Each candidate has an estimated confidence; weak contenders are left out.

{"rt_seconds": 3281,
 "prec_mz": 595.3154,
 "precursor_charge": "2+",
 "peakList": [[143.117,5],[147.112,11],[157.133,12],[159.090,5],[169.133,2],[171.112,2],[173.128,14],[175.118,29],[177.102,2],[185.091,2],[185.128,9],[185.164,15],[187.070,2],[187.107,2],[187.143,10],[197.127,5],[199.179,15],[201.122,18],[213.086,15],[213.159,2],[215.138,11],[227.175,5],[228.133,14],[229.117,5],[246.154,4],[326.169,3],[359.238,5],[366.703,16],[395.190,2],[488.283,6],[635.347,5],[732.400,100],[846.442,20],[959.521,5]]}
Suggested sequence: ETLNPFEIAR (confidence 99%)
Modifications: none; Monoisotopic mass: 1188.6139 Da; Bond coverage: 8 of 9; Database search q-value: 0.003
Ions assigned: 157.133 [internal-IA-CO] | 175.118 [y1] | 185.128 [internal-IA] | 187.143 [internal-TL-CO] | 197.127 [internal-TL-H2O] | 213.086 [b2-H2O] | 215.138 [internal-TL] | 228.133 [internal-LN] | 246.154 [y2] | 326.169 [b3-H2O] | 359.238 [y3] | 366.703 [y6++] | 488.283 [y4] | 635.347 [y5] | 732.400 [y6] | 846.442 [y7] | 959.521 [y8]

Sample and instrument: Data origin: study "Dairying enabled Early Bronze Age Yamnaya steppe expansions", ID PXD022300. Ancient dental calculus from individuals of the western Eurasian steppe, from the Eneolithic to the Late Bronze Age, was analysed by shotgun palaeoproteomics. The aim was to detect dietary milk proteins and their animal source, and to test whether dairying began at the start of the Early Bronze Age. Each run is one individual's calculus extract. The protein sample was treated with trypsin for digestion. Data were collected on Q Exactive HF.